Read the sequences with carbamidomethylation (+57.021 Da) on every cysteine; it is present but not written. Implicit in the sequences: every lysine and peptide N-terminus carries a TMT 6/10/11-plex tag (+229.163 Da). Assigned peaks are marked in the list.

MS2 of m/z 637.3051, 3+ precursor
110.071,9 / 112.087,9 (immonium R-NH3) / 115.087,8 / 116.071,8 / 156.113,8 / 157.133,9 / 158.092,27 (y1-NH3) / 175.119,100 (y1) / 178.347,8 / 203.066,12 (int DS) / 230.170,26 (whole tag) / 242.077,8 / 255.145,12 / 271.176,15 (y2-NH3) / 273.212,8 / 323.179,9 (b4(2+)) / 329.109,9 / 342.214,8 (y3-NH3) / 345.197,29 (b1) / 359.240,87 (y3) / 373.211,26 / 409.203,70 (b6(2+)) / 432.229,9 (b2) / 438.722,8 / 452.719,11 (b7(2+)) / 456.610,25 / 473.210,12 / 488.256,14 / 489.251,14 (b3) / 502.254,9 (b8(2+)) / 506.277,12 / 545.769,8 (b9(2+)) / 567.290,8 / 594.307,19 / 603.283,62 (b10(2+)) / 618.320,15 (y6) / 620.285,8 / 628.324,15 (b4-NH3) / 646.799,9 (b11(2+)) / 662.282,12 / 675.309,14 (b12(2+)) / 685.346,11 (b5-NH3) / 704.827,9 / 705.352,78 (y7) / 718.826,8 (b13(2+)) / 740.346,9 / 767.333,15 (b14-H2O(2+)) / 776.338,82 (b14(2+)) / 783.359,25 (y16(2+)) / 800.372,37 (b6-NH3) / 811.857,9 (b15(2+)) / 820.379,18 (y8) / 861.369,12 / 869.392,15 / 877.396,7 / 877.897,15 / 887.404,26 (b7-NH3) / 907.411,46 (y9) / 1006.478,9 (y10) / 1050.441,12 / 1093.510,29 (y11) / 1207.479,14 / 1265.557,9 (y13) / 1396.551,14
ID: DSGRGDSVSDSGSDALR [confident, 99%]
Mods: only the fixed ones
Precursor mass error: -2.2 ppm
Intensity explained: 74%
From protein: Programmed cell death protein 4 (PDCD4, Q53EL6)
Species: Homo sapiens
Order taken from the database: G5-D6

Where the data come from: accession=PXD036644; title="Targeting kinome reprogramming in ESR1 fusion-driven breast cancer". The study covers Homo sapiens and Mus musculus. Conditions of this sample: material: patient-derived xenograft tumor; clinical group: ER-positive breast cancer; fraction: 04. The digest was prepared with trypsin. Recorded with HCD fragmentation (instrument: LTQ Orbitrap).